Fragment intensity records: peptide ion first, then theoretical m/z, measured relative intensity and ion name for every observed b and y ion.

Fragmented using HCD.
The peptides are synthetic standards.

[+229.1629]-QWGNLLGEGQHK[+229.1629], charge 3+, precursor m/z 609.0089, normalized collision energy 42
mz 1184.626 intens 2 = b9
mz 1127.605 intens 2 = b8
mz 998.562 intens 6 = b7
mz 997.563 intens 4 = y7
mz 941.541 intens 6 = b6
mz 884.479 intens 17 = y6
mz 828.457 intens 34 = b5
mz 827.457 intens 6 = y5
mz 715.372 intens 100 = b4
mz 698.415 intens 14 = y4
mz 641.393 intens 3 = y3
mz 601.330 intens 22 = b3
mz 544.308 intens 20 = b2
mz 513.335 intens 56 = y2
mz 499.285 intens 3 = y7++
mz 442.743 intens 7 = y6++
mz 414.232 intens 2 = y5++
mz 376.276 intens 96 = y1
mz 358.229 intens 46 = b1
mz 349.711 intens 9 = y4++
mz 257.171 intens 51 = y2++

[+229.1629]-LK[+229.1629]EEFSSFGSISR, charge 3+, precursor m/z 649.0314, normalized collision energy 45
mz 1245.575 intens 15 = y11
mz 1116.532 intens 17 = y10
mz 987.489 intens 36 = y9
mz 958.597 intens 8 = b4
mz 840.421 intens 26 = y8
mz 753.389 intens 21 = y7
mz 742.414 intens 21 = b9++
mz 713.903 intens 11 = b8++
mz 666.357 intens 17 = y6
mz 640.369 intens 43 = b7++
mz 596.853 intens 26 = b6++
mz 553.337 intens 19 = b5++
mz 519.289 intens 24 = y5
mz 479.802 intens 52 = b4++
mz 462.267 intens 11 = y4
mz 415.281 intens 24 = b3++
mz 375.235 intens 6 = y3
mz 350.760 intens 12 = b2++
mz 343.254 intens 44 = b1
mz 262.151 intens 13 = y2
mz 175.119 intens 100 = y1

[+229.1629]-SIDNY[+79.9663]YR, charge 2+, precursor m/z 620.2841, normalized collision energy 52
mz 695.255 intens 24 = y4
mz 659.356 intens 39 = b4
mz 581.212 intens 7 = y3
mz 545.313 intens 100 = b3
mz 430.286 intens 21 = b2
mz 338.182 intens 18 = y2
mz 317.202 intens 65 = b1
mz 175.119 intens 95 = y1

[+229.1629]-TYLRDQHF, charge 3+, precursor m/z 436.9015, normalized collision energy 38
mz 1006.552 intens 3 = b6
mz 878.493 intens 3 = b5
mz 607.365 intens 9 = b3
mz 572.309 intens 4 = b7++
mz 503.780 intens 39 = b6++
mz 494.281 intens 26 = b2
mz 439.750 intens 100 = b5++
mz 382.237 intens 9 = b4++
mz 331.218 intens 16 = b1
mz 303.145 intens 7 = y2
mz 166.086 intens 17 = y1

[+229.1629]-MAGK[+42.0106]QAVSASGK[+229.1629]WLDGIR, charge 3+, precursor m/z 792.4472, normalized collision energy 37
mz 1418.795 intens 7 = y11
mz 1331.763 intens 5 = y10
mz 1260.726 intens 6 = y9
mz 1202.640 intens 5 = b10
mz 1044.571 intens 11 = b8
mz 1016.059 intens 43 = b15++
mz 1008.065 intens 14 = y17++
mz 972.547 intens 12 = y16++
mz 958.545 intens 8 = b14++
mz 957.539 intens 7 = b7
mz 902.003 intens 5 = b13++
mz 858.983 intens 7 = y14++
mz 858.471 intens 24 = b6
mz 808.963 intens 7 = b12++
mz 794.954 intens 12 = y13++
mz 787.433 intens 31 = b5
mz 759.415 intens 13 = y6
mz 709.901 intens 7 = y11++
mz 666.385 intens 6 = y10++
mz 659.375 intens 21 = b4
mz 630.867 intens 8 = y9++
mz 489.269 intens 4 = b3
mz 460.251 intens 6 = y4
mz 432.248 intens 11 = b2
mz 429.739 intens 17 = b6++
mz 394.220 intens 11 = b5++
mz 361.211 intens 16 = b1
mz 345.224 intens 100 = y3
mz 330.191 intens 16 = b4++
mz 288.203 intens 5 = y2
mz 175.119 intens 34 = y1

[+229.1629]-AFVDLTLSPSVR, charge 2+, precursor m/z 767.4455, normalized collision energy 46
mz 1233.684 intens 3 = y11
mz 1086.615 intens 3 = y10
mz 1076.619 intens 1 = b8
mz 989.587 intens 2 = b7
mz 987.547 intens 5 = y9
mz 876.503 intens 18 = b6
mz 872.520 intens 29 = y8
mz 775.455 intens 24 = b5
mz 759.436 intens 6 = y7
mz 662.371 intens 100 = b4
mz 658.388 intens 6 = y6
mz 547.344 intens 17 = b3
mz 545.304 intens 9 = y5
mz 458.272 intens 21 = y4
mz 448.276 intens 46 = b2
mz 361.219 intens 3 = y3
mz 301.207 intens 62 = b1
mz 274.187 intens 6 = y2
mz 175.119 intens 53 = y1

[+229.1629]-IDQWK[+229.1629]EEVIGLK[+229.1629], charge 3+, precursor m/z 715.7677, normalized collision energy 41
mz 1486.831 intens 4 = b8
mz 1387.762 intens 9 = b7
mz 1373.877 intens 3 = y8
mz 1129.677 intens 3 = b5
mz 1016.619 intens 19 = y7
mz 902.024 intens 12 = y11++
mz 887.576 intens 17 = y6
mz 885.514 intens 8 = b11++
mz 844.511 intens 15 = y10++
mz 828.972 intens 19 = b10++
mz 800.461 intens 14 = b9++
mz 780.482 intens 10 = y9++
mz 772.419 intens 19 = b4
mz 758.534 intens 29 = y5
mz 743.919 intens 35 = b8++
mz 694.385 intens 89 = b7++
mz 687.442 intens 9 = y8++
mz 659.465 intens 52 = y4
mz 629.863 intens 31 = b6++
mz 586.340 intens 31 = b3
mz 565.342 intens 14 = b5++
mz 546.381 intens 87 = y3
mz 489.360 intens 21 = y2
mz 458.281 intens 100 = b2
mz 376.276 intens 59 = y1
mz 343.254 intens 24 = b1

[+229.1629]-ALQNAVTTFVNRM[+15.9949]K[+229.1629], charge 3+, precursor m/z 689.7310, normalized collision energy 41
mz 1388.774 intens 3 = b11
mz 1274.731 intens 3 = b10
mz 1175.662 intens 3 = b9
mz 1028.594 intens 7 = b8
mz 927.546 intens 10 = b7
mz 826.498 intens 25 = b6
mz 772.941 intens 7 = b12++
mz 727.430 intens 57 = b5
mz 656.393 intens 56 = b4
mz 542.350 intens 49 = b3
mz 523.311 intens 3 = y2
mz 446.765 intens 3 = y5++
mz 414.291 intens 57 = b2
mz 376.276 intens 54 = y1
mz 301.207 intens 100 = b1

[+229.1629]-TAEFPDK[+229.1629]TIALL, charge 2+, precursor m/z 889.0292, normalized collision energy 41
mz 1246.761 intens 4 = y9
mz 1099.692 intens 10 = y8
mz 890.446 intens 38 = b6
mz 887.613 intens 17 = y6
mz 823.482 intens 5 = b11++
mz 775.419 intens 4 = b5
mz 766.940 intens 32 = b10++
mz 731.421 intens 39 = b9++
mz 678.366 intens 52 = b4
mz 674.879 intens 56 = b8++
mz 624.355 intens 27 = b7++
mz 531.298 intens 100 = b3
mz 402.255 intens 36 = b2
mz 331.218 intens 43 = b1
mz 245.186 intens 1 = y2

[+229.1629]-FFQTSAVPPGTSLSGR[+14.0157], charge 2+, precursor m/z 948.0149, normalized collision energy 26
mz 1518.791 intens 4 = y15
mz 1371.723 intens 4 = y14
mz 1243.664 intens 7 = y13
mz 1142.616 intens 6 = y12
mz 1055.584 intens 6 = y11
mz 1010.551 intens 89 = b7
mz 984.547 intens 10 = y10
mz 911.482 intens 26 = b6
mz 885.479 intens 100 = y9
mz 840.445 intens 7 = b5
mz 788.426 intens 6 = y8
mz 753.413 intens 10 = b4
mz 691.373 intens 2 = y7
mz 652.366 intens 12 = b3
mz 524.307 intens 11 = b2
mz 377.239 intens 19 = b1
mz 246.156 intens 1 = y2
mz 189.135 intens 5 = y1

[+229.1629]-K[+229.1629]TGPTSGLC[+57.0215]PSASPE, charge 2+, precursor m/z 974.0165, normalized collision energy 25
mz 1360.766 intens 8 = b9
mz 1200.735 intens 5 = b8
mz 1030.630 intens 2 = b6
mz 943.598 intens 2 = b5
mz 851.964 intens 100 = b13++
mz 808.448 intens 37 = b12++
mz 772.929 intens 12 = b11++
mz 747.298 intens 6 = y7
mz 745.497 intens 1 = b3
mz 729.413 intens 1 = b10++
mz 688.476 intens 2 = b2
mz 680.887 intens 22 = b9++
mz 600.871 intens 3 = b8++
mz 587.428 intens 4 = b1
mz 587.267 intens 27 = y6
mz 332.145 intens 12 = y3
mz 245.113 intens 37 = y2

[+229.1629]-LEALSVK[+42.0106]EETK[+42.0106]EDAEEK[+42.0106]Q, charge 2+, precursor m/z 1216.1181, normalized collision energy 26
mz 1670.905 intens 7 = b12
mz 1541.862 intens 6 = b11
mz 1371.757 intens 8 = b10
mz 1270.709 intens 15 = b9
mz 1161.527 intens 7 = y9
mz 1141.667 intens 25 = b8
mz 1060.479 intens 5 = y8
mz 1012.624 intens 28 = b7
mz 842.518 intens 28 = b6
mz 761.331 intens 10 = y6
mz 743.450 intens 14 = b5
mz 656.418 intens 37 = b4
mz 646.304 intens 6 = y5
mz 575.267 intens 9 = y4
mz 543.334 intens 19 = b3
mz 472.297 intens 11 = b2
mz 446.225 intens 22 = y3
mz 343.254 intens 7 = b1
mz 317.182 intens 100 = y2
mz 147.076 intens 19 = y1

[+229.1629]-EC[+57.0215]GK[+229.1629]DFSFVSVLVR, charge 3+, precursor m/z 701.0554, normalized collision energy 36
mz 1714.887 intens 1 = b11
mz 1168.636 intens 8 = y10
mz 1053.609 intens 42 = y9
mz 964.024 intens 18 = b13++
mz 914.489 intens 20 = b12++
mz 906.541 intens 12 = y8
mz 871.977 intens 21 = y13++
mz 857.947 intens 25 = b11++
mz 819.509 intens 9 = y7
mz 808.413 intens 53 = b10++
mz 791.961 intens 8 = y12++
mz 764.897 intens 27 = b9++
mz 763.451 intens 2 = y11++
mz 715.363 intens 34 = b8++
mz 672.440 intens 10 = y6
mz 641.829 intens 26 = b7++
mz 598.313 intens 13 = b6++
mz 584.822 intens 2 = y10++
mz 576.265 intens 2 = b3
mz 573.372 intens 12 = y5
mz 524.779 intens 100 = b5++
mz 519.243 intens 6 = b2
mz 486.340 intens 3 = y4
mz 467.265 intens 7 = b4++
mz 453.774 intens 2 = y8++
mz 387.271 intens 6 = y3
mz 359.213 intens 19 = b1
mz 274.187 intens 6 = y2
mz 175.119 intens 77 = y1

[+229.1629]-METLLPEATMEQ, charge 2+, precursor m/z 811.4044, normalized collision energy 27
mz 1475.732 intens 7 = b11
mz 1346.690 intens 5 = b10
mz 1215.649 intens 8 = b9
mz 1114.602 intens 12 = b8
mz 1043.564 intens 12 = b7
mz 817.469 intens 100 = b5
mz 805.340 intens 17 = y7
mz 704.385 intens 22 = b4
mz 591.301 intens 3 = b3
mz 508.207 intens 3 = y4
mz 407.159 intens 7 = y3
mz 276.119 intens 11 = y2
mz 147.076 intens 13 = y1